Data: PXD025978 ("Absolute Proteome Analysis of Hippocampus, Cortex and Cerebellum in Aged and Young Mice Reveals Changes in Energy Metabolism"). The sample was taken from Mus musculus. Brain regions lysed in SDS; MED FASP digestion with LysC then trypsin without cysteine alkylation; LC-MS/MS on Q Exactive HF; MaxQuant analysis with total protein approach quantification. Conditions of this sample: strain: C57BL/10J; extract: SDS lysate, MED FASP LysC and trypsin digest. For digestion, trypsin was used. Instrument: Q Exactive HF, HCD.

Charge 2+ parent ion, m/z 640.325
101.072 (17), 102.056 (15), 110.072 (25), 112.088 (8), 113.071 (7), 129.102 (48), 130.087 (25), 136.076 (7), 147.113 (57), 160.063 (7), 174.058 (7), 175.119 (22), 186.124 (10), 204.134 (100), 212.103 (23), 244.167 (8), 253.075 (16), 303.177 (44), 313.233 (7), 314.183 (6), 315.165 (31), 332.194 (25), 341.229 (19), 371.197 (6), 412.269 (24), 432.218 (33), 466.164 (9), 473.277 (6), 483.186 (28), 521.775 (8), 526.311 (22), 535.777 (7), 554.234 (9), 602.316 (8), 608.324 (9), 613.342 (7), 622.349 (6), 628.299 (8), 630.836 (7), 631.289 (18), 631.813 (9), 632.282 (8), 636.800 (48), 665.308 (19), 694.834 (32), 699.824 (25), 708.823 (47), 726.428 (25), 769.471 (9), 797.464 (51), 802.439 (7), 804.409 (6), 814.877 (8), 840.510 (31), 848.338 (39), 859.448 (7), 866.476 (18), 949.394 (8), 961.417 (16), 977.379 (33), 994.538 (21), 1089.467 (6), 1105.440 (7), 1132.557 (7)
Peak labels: no ion series assigned
Peptide: not identified
Precursor neutral mass: 1278.635 Da